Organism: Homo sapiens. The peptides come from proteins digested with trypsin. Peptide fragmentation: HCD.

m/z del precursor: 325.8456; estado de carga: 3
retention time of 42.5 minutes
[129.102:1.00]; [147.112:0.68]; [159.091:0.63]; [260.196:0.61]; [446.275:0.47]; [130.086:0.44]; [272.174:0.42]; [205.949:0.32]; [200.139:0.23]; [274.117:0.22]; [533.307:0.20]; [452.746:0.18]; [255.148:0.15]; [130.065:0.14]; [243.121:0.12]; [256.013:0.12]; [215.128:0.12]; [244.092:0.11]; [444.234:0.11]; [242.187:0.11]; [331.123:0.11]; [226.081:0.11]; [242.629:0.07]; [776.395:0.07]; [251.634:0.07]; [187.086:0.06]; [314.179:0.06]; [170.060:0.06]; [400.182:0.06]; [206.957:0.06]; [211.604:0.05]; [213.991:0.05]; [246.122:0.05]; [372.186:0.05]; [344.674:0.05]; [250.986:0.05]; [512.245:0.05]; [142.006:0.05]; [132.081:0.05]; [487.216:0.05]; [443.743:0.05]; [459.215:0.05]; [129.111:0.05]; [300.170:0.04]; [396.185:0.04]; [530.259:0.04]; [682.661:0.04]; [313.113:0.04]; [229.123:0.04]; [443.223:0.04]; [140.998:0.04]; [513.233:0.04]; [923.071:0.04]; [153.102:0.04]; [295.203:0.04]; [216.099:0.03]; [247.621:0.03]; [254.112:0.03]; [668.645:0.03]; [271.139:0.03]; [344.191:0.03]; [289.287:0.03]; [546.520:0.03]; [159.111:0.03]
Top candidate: AKNESWIK
Certainty: 0.99
Not ruled out: none
PTMs: none | Error: -3.6 ppm | Share of listed intensity explained: 75% | Protein: Uncharacterized protein C10orf62 (C10orf62, Q5T681) | Position in protein: 29-36 | Species: Homo sapiens | Precursor neutral mass: 974.515 Da | Order not fixed by the main ion series: none
Matched peaks:
129.102: y(1)-H2O+
147.112: y(1)+
159.091: imm. W
260.196: y(2)+
446.275: y(3)+
130.086: y(1)-NH3+
272.174: internal WI-CO
200.139: b(2)+
274.117: internal SW
533.307: y(4)+
452.746: y(7)++
215.128: y(3)-NH3++
244.092: internal NE
444.234: y(7)-NH3++
242.187: y(2)-H2O+
331.123: internal NES
226.081: internal NE-H2O
776.395: y(6)+
314.179: b(3)+
246.122: internal SW-CO
372.186: internal KNE
512.245: b(5)-H2O+
443.743: y(7)-H2O++
459.215: internal KNES
300.170: internal WI
530.259: b(5)+
313.113: internal NES-H2O
443.223: b(4)+
513.233: b(5)-NH3+
216.099: internal NE-CO